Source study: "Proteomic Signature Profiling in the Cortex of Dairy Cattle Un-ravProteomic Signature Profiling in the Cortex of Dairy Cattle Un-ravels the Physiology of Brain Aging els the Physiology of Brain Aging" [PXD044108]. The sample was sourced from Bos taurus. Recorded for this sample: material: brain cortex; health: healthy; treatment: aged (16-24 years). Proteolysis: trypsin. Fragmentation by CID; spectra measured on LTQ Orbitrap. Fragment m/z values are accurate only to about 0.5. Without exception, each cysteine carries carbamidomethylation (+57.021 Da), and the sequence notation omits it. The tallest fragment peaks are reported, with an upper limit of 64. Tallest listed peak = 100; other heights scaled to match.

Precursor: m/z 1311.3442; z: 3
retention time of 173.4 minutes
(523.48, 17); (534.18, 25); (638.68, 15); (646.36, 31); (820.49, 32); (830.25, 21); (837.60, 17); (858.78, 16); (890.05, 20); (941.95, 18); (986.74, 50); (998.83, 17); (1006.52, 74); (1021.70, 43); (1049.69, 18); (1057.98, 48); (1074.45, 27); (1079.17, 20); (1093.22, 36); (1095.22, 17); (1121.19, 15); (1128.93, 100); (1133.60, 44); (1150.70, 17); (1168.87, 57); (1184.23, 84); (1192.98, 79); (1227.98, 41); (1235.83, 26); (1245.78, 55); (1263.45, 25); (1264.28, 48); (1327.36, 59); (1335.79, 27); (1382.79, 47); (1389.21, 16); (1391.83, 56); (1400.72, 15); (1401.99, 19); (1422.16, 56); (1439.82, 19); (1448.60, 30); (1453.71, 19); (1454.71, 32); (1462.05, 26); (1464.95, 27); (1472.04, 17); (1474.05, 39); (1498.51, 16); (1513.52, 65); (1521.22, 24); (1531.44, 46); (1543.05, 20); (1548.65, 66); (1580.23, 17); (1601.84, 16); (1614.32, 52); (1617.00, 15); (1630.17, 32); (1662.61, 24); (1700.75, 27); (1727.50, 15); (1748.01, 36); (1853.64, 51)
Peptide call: QVHDEEVAELLATLQASSQAAAEVDVAVAKPDLSSALR
Confidence in the match: 0.90
Precursor error: -1.7 ppm
Share of listed intensity explained: 39%
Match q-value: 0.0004
From protein: Alpha-internexin (INA, Q08DH7)
Location: 229-266
Taxon: Bos taurus
Peaks accounted for:
y6	646.36
b7	837.60
y8	858.78
y9	986.74
y20²⁺	1006.52
y21²⁺	1049.69
y10	1057.98
y22²⁺	1093.22
y23²⁺	1128.93
b10	1150.70
y24²⁺	1192.98
y12	1227.98
a11 or y36³⁺	1235.83
y28²⁺	1391.83
y29²⁺	1448.60
b29-H2O²⁺	1464.95
b29²⁺	1474.05
y31²⁺	1548.65
y33²⁺	1662.61
b33²⁺	1700.75
b16	1748.01